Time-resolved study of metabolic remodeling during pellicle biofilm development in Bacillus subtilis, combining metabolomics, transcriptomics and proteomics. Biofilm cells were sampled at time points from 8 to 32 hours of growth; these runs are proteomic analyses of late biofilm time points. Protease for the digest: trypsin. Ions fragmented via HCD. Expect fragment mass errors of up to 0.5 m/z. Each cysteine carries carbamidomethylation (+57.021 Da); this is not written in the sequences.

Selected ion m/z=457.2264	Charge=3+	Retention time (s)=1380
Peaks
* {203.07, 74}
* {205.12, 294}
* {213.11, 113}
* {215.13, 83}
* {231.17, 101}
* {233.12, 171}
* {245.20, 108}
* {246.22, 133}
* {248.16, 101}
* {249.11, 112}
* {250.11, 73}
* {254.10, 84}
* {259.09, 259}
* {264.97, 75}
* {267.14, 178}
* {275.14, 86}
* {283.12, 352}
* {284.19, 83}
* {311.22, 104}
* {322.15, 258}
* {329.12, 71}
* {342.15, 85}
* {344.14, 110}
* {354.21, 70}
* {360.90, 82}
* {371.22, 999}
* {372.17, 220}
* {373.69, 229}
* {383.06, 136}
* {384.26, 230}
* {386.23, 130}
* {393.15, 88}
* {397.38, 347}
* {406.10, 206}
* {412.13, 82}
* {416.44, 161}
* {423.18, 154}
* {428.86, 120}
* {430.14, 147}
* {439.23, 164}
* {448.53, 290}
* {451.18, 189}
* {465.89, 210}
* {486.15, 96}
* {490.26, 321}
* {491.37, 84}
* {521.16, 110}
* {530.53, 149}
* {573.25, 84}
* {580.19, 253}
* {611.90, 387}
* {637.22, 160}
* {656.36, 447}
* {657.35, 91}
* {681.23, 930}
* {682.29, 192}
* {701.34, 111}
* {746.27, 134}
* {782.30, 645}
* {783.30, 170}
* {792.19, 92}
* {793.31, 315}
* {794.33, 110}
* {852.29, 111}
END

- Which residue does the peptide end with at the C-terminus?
  Arginine [R].

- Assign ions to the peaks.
  371.22,y3
486.15,y4
656.36,y6
329.12,y6++
793.31,y7
397.38,y7++
465.89,y8++
530.53,y9++
611.90,y10++
311.22,b2
386.23,b6++
283.12,a2
412.13,a3
372.17,y3 M+1
657.35,y6 M+1
794.33,y7 M+1

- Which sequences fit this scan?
  1. FYEHHGIDPVR 99%

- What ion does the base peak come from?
  For m/z 371.22, the assignment is y3: the last 3 residues (PVR), charge 1+.

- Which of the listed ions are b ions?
  b2 and b6.

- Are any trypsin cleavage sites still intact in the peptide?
  None present.

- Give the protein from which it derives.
  Penicillin-binding protein 1A/1B (ponA, P39793), residues 119 to 129.